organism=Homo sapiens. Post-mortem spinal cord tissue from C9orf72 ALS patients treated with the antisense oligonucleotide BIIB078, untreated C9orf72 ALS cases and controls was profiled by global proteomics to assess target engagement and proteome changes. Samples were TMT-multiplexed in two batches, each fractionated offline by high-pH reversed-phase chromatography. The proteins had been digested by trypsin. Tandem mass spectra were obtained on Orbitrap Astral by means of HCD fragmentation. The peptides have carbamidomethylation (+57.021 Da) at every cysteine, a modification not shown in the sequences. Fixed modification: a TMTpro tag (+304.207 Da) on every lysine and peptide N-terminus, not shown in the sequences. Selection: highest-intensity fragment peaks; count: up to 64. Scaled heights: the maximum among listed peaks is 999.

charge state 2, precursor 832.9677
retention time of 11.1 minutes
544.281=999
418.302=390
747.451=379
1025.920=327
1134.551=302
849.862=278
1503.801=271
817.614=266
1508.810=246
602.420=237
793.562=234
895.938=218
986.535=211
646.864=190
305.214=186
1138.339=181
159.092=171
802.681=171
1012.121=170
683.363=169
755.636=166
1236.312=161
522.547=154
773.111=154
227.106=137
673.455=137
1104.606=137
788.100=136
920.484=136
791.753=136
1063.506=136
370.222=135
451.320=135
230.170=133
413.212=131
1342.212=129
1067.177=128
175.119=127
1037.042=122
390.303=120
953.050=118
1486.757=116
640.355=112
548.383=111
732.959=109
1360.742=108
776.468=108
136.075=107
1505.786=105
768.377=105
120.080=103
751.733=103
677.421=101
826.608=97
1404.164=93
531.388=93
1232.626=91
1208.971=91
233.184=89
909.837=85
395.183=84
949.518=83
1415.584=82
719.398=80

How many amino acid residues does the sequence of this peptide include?
Its length is 13 residues.

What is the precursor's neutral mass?
The value is 1663.921 Da, the product of (m/z − 1.00728) and 2.

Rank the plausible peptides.
LLAAFVSDNGPTR (prob. 0.99)

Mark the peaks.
{"y5": 544.281, "b1": 418.302, "y11": 1134.551, "b3": 602.420, "cleaved tag": 305.214, "b4": 673.455, "y10": 1063.506, "y4-NH3": 413.212, "y1": 175.119, "a1": 390.303, "F immonium": 120.080, "b2": 531.388}

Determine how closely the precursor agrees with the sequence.
Since the calculated m/z is 832.9682, the error works out to -0.6 ppm.

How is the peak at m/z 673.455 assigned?
The signal at m/z 673.455 is annotated b4: the first 4 residues (LLAA), charge 1+.